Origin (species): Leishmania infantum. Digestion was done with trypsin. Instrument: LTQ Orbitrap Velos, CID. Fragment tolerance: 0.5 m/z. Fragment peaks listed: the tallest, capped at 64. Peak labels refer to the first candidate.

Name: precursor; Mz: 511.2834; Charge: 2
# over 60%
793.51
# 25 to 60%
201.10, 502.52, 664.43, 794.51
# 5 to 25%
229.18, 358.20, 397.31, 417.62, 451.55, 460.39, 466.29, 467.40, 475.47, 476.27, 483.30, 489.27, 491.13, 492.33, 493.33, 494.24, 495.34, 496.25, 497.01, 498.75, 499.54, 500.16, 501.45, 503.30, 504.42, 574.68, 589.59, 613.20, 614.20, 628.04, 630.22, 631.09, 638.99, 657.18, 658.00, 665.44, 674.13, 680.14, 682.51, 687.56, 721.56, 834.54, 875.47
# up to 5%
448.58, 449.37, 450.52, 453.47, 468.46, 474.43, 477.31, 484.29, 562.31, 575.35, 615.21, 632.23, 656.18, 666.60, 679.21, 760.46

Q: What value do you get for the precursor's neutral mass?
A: 1020.552 Da, from (m/z − 1.00728) × 2.

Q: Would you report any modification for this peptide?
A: Negative.

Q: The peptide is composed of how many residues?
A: The peptide is 9 residues long.

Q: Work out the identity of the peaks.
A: 460.39 (y4), 664.43 (y6 +GF), 793.51 (y7 +E), 229.18 (b2 +DI), 358.20 (b3 +E), 562.31 (b5 +GF), 875.47 (b8 +SLL), 201.10 (a2), 502.52 (parent-H2O²⁺), 665.44 (y6 iso1), 794.51 (y7 iso1)

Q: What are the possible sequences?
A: DIEGFSLLK [95%]

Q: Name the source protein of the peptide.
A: Uncharacterized protein (LINJ_27_1800, A4I2Z6), residues 628 to 636 (shared; other genes: 1).

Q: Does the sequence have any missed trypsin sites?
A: Count: 0.

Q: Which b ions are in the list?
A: b2, b3, b5 and b8.

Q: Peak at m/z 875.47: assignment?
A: m/z 875.47 is identified as b8, representing the first 8 residues (DIEGFSLL), charge 1+.